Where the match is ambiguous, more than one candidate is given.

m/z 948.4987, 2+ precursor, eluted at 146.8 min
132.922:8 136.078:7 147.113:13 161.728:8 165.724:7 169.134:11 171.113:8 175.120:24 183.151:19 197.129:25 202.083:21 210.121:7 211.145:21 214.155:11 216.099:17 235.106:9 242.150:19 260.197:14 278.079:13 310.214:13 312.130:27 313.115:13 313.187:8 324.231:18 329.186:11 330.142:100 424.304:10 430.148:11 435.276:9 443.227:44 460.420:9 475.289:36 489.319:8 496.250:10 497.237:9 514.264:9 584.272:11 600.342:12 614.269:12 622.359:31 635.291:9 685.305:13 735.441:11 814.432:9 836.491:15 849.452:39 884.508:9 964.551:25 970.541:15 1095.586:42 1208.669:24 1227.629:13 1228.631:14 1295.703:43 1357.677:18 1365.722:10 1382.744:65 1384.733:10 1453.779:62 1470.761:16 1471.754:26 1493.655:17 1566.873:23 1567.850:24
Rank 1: NSQLASSIMQTLFSQLK
Match confidence: almost certain, 99%
Next best: none close
Mods: none
Molecular formula: C82H138N22O27S
Calculated mass: 1894.9822 Da
Share of listed intensity explained: 60%
From protein: Fanconi anemia group I protein homolog (Fanci, Q8K368)
Species: Mus musculus
Residues whose order the peaks leave open: N1-S2, S14-Q15
Peak assignments: 330.142 [b3+] | 1382.744 [y12+] | 1453.779 [y13+] | 443.227 [b4+] | 1295.703 [y11+] | 1095.586 [y9+] | 475.289 [y4+] | 622.359 [y5+] | 312.130 [b3-H2O+] | 964.551 [y8+] | 1208.669 [y10+] | 1566.873 [y14+] | 202.083 [b2+] | 242.150 [internal-QL] | 216.099 [internal-SQ] | 836.491 [y7+] | 260.197 [y2+] | 147.113 [y1+] | 313.115 [b3-NH3+] | 329.186 [internal-SQL] | 214.155 [internal-QL-CO] | 584.272 [b6-NH3+] | 735.441 [y6+] | 1365.722 [y12-NH3+] | 496.250 [b5-H2O+] | 235.106 [internal-FS] | 514.264 [b5+] | 497.237 [b5-NH3+] | 313.187 [internal-QLA]

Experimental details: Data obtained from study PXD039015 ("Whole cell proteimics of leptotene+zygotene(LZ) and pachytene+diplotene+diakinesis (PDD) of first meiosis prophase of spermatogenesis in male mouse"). The sample was taken from Mus musculus. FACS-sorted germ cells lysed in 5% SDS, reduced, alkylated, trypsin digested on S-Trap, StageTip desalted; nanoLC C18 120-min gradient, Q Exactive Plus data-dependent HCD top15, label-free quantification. The digestion used trypsin. How were the spectra acquired? On Q Exactive Plus, using HCD.